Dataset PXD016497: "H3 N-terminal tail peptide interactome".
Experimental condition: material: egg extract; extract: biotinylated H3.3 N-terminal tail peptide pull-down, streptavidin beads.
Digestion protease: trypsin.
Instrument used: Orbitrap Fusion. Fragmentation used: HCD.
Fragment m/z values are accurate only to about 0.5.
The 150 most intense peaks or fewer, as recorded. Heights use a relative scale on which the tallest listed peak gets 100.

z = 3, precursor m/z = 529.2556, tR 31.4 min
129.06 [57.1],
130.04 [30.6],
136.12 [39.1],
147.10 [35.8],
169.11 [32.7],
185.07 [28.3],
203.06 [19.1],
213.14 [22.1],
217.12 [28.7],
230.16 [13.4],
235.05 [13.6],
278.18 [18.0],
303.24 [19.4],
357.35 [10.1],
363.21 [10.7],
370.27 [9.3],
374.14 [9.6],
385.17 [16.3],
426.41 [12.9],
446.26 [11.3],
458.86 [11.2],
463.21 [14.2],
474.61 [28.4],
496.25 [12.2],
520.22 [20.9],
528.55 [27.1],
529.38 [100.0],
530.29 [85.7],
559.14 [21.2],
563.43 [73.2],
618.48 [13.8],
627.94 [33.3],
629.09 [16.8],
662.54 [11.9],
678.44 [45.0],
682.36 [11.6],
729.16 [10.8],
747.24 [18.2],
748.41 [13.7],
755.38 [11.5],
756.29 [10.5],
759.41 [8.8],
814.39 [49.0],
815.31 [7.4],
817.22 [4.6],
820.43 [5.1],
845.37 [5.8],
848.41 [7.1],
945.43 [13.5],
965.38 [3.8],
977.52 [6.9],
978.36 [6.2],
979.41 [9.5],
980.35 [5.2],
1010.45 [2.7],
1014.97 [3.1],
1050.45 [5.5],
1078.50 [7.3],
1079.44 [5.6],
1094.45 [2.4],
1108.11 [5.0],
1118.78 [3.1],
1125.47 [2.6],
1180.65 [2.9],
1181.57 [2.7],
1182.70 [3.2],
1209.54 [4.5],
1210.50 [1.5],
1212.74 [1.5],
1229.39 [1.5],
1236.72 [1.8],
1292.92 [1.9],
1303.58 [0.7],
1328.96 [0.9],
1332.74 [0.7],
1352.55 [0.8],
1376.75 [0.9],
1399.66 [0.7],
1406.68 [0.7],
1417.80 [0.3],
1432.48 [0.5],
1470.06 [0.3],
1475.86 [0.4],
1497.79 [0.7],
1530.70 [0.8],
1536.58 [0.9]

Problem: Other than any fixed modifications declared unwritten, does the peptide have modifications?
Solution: Modifications to report: none.

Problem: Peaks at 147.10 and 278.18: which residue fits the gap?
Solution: Delta = 131.08; match: methionine (M) (residue mass 131.04).

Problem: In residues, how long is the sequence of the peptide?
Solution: It contains 14 residues.

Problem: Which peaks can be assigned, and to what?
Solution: 147.10 y1, 278.18 y2, 385.17 y7^2+, 463.21 y8^2+, 1125.47 y10, 563.43 y10^2+, 627.94 y11^2+, 678.44 y12^2+, 729.16 y13^2+, 817.22 b7, 129.06 y1-18, 1236.72 y11-18, 213.14 b2-18, 203.06 a2, 520.22 y9^2+ or a5

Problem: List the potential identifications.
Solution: ETTESLRGEFSAMK
How sure: very strong, 98%

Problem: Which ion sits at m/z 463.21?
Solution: The peak at m/z 463.21 comes from y8^2+, that is, the last 8 residues (RGEFSAMK), charge 2+.

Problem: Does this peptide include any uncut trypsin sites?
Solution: The count is 1, after R7.

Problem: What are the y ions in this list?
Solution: y1, y2, y7, y8, y10, y11, y12 and y13.

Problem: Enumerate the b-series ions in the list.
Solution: b7.